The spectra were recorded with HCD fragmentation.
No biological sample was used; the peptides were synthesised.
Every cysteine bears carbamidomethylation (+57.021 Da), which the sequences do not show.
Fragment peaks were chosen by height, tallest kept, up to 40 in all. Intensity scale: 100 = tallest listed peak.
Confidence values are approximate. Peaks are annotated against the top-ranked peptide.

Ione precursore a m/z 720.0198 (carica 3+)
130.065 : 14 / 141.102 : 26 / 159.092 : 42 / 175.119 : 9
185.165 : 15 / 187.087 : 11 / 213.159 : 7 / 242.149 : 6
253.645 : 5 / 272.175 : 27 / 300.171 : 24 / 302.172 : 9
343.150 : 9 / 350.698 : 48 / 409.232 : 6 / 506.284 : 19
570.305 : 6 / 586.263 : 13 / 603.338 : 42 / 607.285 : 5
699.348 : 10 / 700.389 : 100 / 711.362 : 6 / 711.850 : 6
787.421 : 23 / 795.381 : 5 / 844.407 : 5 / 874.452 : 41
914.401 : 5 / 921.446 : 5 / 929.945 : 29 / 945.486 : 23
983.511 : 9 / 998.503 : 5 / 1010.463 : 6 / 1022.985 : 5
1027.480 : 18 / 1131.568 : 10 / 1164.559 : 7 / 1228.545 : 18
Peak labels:
  175.119 y1 +R
  409.232 y3 +PH
  506.284 y4 +P
  253.645 y4(2+)
  603.338 y5 +P
  302.172 y5(2+)
  700.389 y6 +P
  350.698 y6(2+)
  787.421 y7 +S
  874.452 y8 +S
  945.486 y9 +A
  1131.568 y10 +W
  844.407 y15(2+)
  929.945 y17(2+) +GN
  1022.985 y18(2+) +W
  300.171 b2 +LW
  570.305 b5 +GNV
  699.348 b6 +E
  1027.480 b9 +AEQ
  1010.463 b9-17
  272.175 a2
  159.092 imm W
Interpretation: LWGNVEAEQWASSPPPPHR [99%]
Modified residues: none
Theoretical neutral mass: 2157.0392 Da
Error: -0.7 ppm
Matched intensity: 75%
Bond coverage: 14 of 18
Neutral mass: 2157.038 Da